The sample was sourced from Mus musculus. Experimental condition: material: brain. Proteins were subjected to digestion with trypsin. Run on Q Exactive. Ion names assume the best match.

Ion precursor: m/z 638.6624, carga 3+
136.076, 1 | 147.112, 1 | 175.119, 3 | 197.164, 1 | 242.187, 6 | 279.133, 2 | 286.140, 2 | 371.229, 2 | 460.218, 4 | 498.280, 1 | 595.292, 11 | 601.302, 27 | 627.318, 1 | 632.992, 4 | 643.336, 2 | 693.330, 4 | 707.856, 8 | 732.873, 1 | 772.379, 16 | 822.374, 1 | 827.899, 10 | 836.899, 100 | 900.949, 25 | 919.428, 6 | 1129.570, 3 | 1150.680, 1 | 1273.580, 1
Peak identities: 175.12 = y1 +R; 693.33 = y5; 822.37 = y6 +E; 919.43 = y7 +P; 460.22 = y7²⁺; 1129.57 = y9 +PL; 643.34 = y10²⁺ +R; 707.86 = y11²⁺ +E; 772.38 = y12²⁺ +E; 836.90 = y13²⁺ +E; 900.95 = y14²⁺ +K; 242.19 = b2 +IK; 371.23 = b3 +E; 498.28 = b8²⁺; 732.87 = b12²⁺; 827.90 = y13-H2O²⁺; 632.99 = p-NH3³⁺
Best candidate: IKEEERPLPENEFQR 0.99
Molecular formula: C83H132N24O28 | Theoretical neutral mass: 1912.9643 Da | Precursor error: +0.6 ppm | Matched intensity: 80% | Observed mass: 1912.965 Da | Cleavage: one end was not made by the enzyme